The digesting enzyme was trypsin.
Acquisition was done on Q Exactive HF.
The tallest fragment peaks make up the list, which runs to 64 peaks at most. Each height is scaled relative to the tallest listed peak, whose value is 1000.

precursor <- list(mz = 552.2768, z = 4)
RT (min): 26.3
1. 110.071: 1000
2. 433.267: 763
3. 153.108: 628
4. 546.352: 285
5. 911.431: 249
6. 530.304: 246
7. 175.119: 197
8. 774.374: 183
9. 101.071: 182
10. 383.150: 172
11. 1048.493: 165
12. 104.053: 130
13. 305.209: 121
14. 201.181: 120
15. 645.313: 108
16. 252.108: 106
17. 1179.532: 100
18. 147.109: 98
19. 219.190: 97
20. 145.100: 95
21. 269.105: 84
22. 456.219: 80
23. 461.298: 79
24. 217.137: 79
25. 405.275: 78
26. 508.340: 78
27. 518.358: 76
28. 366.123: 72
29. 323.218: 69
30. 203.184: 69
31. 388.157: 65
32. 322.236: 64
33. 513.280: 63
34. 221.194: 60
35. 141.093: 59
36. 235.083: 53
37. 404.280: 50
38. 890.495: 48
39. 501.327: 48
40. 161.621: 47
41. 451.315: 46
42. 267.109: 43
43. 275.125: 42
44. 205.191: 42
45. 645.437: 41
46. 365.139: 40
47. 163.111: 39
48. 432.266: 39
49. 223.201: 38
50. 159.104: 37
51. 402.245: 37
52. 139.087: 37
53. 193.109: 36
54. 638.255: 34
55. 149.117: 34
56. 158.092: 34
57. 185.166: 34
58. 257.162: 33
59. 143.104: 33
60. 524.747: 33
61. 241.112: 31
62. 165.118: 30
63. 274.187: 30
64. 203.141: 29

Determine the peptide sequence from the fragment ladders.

Taking the precursor at m/z 552.2768 with its charge of 4+, we get a neutral mass of 2205.078 Da.

y series from the C-terminal end, starting value H2O + H+ (19.018):
y1 175.119: +156.101 = R
y2 274.187: +99.068 = V
y3 402.245: +128.058 = Q
y4 530.304: +128.059 = Q
y6 774.374: +244.070 = a gap consistent with D + E, or M(+15.99) + P
y7 911.431: +137.057 = H
y8 1048.493: +137.062 = H
y9 1179.532: +131.039 = M
Gap from the last y ion to MH+: 1026.55 = a stretch that the mass alone does not identify

From a start of one proton (1.007), the b ions read from the N-terminal end:
b1 433.267: +432.260 = Q with the terminal +304.21
b2 546.352: +113.085 = L/I

From b 546.352, y 1179.532 and the neutral mass: 481.21 = a stretch that the mass alone does not identify

Sequence with mass gaps: (+304.21)-QL<481.21>MHH<244.070>QQVR. Leu and Ile weigh the same, so both are written L.

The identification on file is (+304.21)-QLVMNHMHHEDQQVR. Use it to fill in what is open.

The gap of 481.21 is VMNH, calculated 481.211.
The gap of 244.070 is ED, calculated 244.070.
Calculated mass 2205.084 Da; observed 2205.078 Da.

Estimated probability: 99%
Fragment matches: 101.071 = imm Q, 104.053 = imm M, 110.071 = imm H, 158.092 = y1-NH3, 175.119 = y1, 241.112 = int. HM-CO, 252.108 = int. NH, 257.162 = y2-NH3, 267.109 = int. HE, 269.105 = int. HM, 274.187 = y2, 275.125 = int. HH, 383.150 = int. MNH, 402.245 = y3, 405.275 = a1, 433.267 = b1, 456.219 = y7²⁺, 513.280 = y4-NH3, 518.358 = a2, 524.747 = y8²⁺, 530.304 = y4, 546.352 = b2, 774.374 = y6, 911.431 = y7, 1048.493 = y8, 1179.532 = y9